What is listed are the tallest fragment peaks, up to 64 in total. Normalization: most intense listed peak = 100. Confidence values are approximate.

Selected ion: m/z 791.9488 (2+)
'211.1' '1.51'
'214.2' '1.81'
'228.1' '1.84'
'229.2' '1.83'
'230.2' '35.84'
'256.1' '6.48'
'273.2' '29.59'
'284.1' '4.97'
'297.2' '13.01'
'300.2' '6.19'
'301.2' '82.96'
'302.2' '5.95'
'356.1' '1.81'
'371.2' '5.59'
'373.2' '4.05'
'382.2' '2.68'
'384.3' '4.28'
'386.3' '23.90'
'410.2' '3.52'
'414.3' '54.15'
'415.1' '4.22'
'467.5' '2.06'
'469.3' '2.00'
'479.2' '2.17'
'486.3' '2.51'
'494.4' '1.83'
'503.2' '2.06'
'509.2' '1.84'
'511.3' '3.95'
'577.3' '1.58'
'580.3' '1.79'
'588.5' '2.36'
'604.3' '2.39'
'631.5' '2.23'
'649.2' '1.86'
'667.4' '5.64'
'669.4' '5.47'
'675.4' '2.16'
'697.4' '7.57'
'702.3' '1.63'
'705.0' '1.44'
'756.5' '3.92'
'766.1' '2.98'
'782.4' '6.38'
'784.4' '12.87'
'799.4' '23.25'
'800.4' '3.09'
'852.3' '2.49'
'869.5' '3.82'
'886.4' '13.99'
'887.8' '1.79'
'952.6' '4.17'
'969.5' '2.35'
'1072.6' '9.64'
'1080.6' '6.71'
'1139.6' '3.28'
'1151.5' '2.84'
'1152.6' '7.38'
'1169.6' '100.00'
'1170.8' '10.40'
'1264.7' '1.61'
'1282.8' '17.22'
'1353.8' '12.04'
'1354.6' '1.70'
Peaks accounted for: a1 (273.2), b1 (301.2), y3-NH3 (373.2), a2 (386.3), b2 (414.3), y4-NH3 (486.3), y4 (503.2), b3 (511.3), y5 (631.5), a4 (669.4), b4 (697.4), a5 (756.5), y7-NH3 (782.4), b5 (784.4), y7 (799.4), y7 M+1 (800.4), y8-NH3 (869.5), y8 (886.4), b7 (952.6), y9 (1072.6), b8 (1080.6), y10-H2O (1151.5), y10-NH3 (1152.6), y10 (1169.6), y11-H2O (1264.7), y11 (1282.8)
What it could be:
1. (+229.16)-ALPWSPAQINTR, high, 99%
Calculated monoisotopic mass: 1581.8830 Da
Error: +0.0 ppm
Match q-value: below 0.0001
Stretches of unproven order: P6-A7, I9-R12

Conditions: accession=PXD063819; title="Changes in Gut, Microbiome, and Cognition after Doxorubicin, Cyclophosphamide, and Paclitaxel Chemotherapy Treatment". The sample comes from Mus musculus. Enzyme: trypsin. MS/MS acquired on Orbitrap Eclipse. MS2 resolution: low (0.5 m/z tolerance).